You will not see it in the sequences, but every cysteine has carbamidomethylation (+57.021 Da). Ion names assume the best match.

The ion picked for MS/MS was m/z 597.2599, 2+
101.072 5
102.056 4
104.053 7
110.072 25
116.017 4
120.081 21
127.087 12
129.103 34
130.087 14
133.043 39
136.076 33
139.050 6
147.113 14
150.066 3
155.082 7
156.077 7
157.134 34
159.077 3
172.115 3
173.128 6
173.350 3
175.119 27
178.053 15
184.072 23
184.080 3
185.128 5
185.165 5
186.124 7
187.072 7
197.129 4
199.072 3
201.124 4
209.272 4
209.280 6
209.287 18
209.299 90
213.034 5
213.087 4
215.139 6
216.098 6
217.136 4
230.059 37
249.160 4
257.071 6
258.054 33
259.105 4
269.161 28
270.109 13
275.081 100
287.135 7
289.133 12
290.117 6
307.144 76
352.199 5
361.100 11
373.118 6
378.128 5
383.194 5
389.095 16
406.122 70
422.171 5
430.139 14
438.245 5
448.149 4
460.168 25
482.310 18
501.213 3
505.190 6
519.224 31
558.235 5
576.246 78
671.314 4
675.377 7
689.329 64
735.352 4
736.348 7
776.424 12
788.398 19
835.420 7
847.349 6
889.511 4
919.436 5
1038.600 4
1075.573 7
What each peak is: 147.113 y(1)+, 307.144 y(2)+, 422.171 y(3)+, 519.224 y(4)+, 576.246 y(5)+, 689.329 y(6)+, 788.398 y(7)+, 919.436 y(8)+, 275.081 b(2)+, 406.122 b(3)+, 505.190 b(4)+, 129.103 y(1)-H2O+, 130.087 y(1)-NH3+, 289.133 y(2)-H2O+, 290.117 y(2)-NH3+, 501.213 y(4)-H2O+, 558.235 y(5)-H2O+, 671.314 y(6)-H2O+, 257.071 b(2)-H2O+, 258.054 b(2)-NH3+, 389.095 b(3)-NH3+, 133.043 a(1)+, 378.128 a(3)+, 127.087 int. GP-CO, 155.082 int. GP, 213.087 int. PD, 270.109 int. GPD, 373.118 int. PDC, 383.194 int. LGPD, 430.139 int. GPDC, 104.053 imm(M)
Leading candidate: CNMVLGPDCK - confident
Cleavages seen: 8 of 9; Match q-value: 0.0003; Precursor neutral mass: 1192.505 Da

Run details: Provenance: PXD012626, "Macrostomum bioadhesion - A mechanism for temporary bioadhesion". Organism: Macrostomum lignano. Recorded for this sample: strain: DV1; material: tail tissue; extract: deglycosylated. The protein sample was treated with trypsin for digestion. Acquisition details: instrument Q Exactive, fragmentation HCD.